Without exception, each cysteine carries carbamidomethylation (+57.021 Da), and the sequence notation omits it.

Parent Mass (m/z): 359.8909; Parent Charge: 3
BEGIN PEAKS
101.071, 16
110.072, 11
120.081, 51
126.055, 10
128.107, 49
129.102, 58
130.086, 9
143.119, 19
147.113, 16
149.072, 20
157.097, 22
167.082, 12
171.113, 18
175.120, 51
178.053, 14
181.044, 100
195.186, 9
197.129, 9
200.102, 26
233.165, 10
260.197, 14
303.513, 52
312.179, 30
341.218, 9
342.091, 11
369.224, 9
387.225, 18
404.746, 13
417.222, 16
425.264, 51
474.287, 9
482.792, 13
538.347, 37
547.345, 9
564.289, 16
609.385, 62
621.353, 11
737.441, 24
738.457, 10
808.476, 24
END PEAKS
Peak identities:
imm Q	101.071
imm H	110.072
a2+	143.119
b2+	171.113
y1+	175.120
y2+	312.179
b4+	341.218
y6++	369.224
y7++	404.746
y3+	425.264
y9++	482.792
y4+	538.347
y5+	609.385
y6+	737.441
y7+	808.476
Likeliest peptide: LGVAQAILHR
Estimated confidence: secure
Alternatives: none close
Elemental formula: C48H84N16O12
Share of listed intensity explained: 40%
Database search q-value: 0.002
Protein: ABC transporter ATP-binding protein (KB449_04345, A0ABT6TBI4)
Protein positions: 143-152
Neutral mass: 1076.651 Da

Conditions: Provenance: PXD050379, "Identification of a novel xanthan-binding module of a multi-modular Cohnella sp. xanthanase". Species: Cohnella sp. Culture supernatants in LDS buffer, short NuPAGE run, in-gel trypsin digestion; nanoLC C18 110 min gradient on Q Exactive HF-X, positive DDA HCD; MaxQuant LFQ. The sample: strain: 56 VKM B-36720; genome: JAZDQE000000000; material: culture supernatant (secretome); extract: in-gel tryptic digest. Protein cleavage by trypsin. The data were collected using HCD fragmentation.